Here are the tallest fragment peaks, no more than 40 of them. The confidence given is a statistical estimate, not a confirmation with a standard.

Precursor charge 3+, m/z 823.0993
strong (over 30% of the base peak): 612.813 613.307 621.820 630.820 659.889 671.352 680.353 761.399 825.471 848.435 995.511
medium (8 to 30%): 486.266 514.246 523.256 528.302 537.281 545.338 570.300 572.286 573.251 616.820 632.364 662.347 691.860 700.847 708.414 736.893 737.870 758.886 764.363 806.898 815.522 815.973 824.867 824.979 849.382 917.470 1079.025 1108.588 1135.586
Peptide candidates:
1. VVLTDKEGTESTVLFSESGEVLK (0.90)
PTMs: none | Monoisotopic mass: 2466.2741 Da | Error: +0.8 ppm | Share of listed intensity explained: 49% | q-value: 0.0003 | Organism: Phocaeicola dorei | Order not shown by the fragments: V1-D5, K6-T12, G19-K23
Labelled peaks:
y5	545.338
y6	632.364
y7	761.399
y8	848.435
y9	995.511
y10	1108.588
b5	528.302
b12²⁺	630.820
b13²⁺	680.353
b14²⁺	736.893
b12-H2O²⁺	621.820
b13-H2O²⁺	671.352

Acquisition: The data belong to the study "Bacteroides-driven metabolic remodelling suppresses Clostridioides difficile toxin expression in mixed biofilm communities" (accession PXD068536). Sample species: Phocaeicola dorei CL02T00C15. Conditions of this sample: strain: CL02T00C15; medium: SAB+ broth. Digest: trypsin. Measurements were performed with timsTOF Pro as the instrument.